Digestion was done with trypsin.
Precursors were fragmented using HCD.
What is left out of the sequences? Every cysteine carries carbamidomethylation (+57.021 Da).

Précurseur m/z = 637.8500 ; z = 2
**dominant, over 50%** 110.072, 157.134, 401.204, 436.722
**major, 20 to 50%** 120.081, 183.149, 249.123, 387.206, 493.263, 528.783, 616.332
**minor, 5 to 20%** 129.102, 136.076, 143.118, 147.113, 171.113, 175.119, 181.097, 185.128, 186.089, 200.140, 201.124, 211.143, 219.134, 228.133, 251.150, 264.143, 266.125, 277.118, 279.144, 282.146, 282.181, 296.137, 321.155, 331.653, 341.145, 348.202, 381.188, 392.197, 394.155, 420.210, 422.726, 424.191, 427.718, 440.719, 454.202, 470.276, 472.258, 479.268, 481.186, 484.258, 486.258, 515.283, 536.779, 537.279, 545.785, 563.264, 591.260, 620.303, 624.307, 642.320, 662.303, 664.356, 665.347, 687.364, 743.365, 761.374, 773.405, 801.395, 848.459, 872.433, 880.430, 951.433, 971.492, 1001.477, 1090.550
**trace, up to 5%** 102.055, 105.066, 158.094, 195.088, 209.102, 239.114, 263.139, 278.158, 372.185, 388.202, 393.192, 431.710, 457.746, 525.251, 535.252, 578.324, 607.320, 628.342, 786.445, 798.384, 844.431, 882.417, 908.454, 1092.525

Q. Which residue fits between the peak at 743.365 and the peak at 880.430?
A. Observed 137.065, residue mass 137.059, matched to histidine (H).

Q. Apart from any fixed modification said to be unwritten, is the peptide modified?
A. No, none to report.

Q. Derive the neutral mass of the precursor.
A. 1273.685 Da, i.e. (m/z − 1.00728) × 2.

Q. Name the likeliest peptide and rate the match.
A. ALPIHTSAGHAVT - 99%

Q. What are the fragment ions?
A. 219.134 y2; 484.258 y5; 642.320 y7; 743.365 y8; 372.185 y8 2+; 880.430 y9; 440.719 y9 2+; 1090.550 y11; 545.785 y11 2+; 185.128 b2; 282.181 b3; 848.459 b9; 493.263 b10 2+; 528.783 b11 2+; 578.324 b12 2+; 102.055 y1-H2O; 201.124 y2-H2O; 537.279 y6-H2O; 624.307 y7-H2O; 431.710 y9-H2O 2+; 536.779 y11-H2O 2+; 157.134 a2; 266.125 internal AGH; 348.202 internal PIH; 607.320 internal PIHTSA; 110.072 H immonium

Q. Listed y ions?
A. y2, y5, y7, y8, y9 and y11.

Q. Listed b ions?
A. b2, b3, b9, b10, b11 and b12.

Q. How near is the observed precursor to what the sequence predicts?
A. Expected m/z 637.8462; deviation +5.9 ppm.

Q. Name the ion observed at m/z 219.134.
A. The m/z 219.134 peak is y2, meaning the last 2 residues (VT), charge 1+.